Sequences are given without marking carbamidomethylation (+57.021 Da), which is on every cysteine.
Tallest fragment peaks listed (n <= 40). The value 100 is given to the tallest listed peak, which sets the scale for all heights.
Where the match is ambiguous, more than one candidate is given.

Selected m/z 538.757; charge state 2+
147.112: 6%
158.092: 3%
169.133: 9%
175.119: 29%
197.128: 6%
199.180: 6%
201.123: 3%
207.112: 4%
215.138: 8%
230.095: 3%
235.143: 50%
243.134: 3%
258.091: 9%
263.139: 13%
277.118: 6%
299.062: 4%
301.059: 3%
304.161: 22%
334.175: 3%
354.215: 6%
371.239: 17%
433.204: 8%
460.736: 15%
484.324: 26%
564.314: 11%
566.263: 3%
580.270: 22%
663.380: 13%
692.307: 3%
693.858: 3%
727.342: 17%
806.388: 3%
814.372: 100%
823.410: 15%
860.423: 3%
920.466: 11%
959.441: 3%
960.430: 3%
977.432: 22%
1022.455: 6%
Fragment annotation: 814.372 = y6; 235.143 = a2; 175.119 = y1; 580.270 = y4; 304.161 = y2; 977.432 = y7; 727.342 = y5; 263.139 = b2; 433.204 = y3; 277.118 = FE internal; 158.092 = y1-NH3
Proposed peptide: VYSFFEER - 99%
Matched intensity: 58%
Bond coverage: 7 of 7

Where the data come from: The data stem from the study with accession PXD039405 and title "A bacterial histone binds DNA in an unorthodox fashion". Sample details: organism: Bdellovibrio bacteriovorus; material: cells; extract: whole cell extract; method: Q Exactive, HCD, 120 min gradient. Proteolysis was carried out with trypsin. Fragmentation by HCD.